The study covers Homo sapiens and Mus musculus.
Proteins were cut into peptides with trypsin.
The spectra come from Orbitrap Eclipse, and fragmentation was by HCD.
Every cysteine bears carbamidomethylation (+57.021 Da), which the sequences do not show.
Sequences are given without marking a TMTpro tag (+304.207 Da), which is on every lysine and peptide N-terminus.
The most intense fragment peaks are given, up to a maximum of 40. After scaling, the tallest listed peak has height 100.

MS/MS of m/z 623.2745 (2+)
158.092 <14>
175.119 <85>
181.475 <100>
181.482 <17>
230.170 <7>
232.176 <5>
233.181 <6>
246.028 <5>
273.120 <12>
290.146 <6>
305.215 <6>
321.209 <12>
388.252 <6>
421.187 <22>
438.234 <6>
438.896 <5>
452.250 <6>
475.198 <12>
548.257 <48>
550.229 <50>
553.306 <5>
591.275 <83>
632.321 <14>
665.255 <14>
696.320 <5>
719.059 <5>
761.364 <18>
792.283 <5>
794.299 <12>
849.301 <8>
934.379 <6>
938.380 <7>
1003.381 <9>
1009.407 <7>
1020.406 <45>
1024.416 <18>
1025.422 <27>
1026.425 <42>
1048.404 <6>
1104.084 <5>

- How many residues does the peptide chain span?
  A total of 7 residues.

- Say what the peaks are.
  175.119 y1+, 290.146 y2+, 421.187 y3+, 550.229 y4+, 665.255 y5+, 794.299 y6+, 452.250 b1+, 696.320 b3+, 158.092 y1-NH3+, 273.120 y2-NH3+, 632.321 b3-CH4SO+, 761.364 b4-CH4SO+, 591.275 precursor-CH4SO++, 305.215 tag ion

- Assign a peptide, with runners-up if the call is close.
  M[+15.9949]EDEMDR (confidence 99%)

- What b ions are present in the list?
  b1 and b3.

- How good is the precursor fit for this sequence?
  The m/z should be 623.2742 in theory, so the error is +0.5 ppm.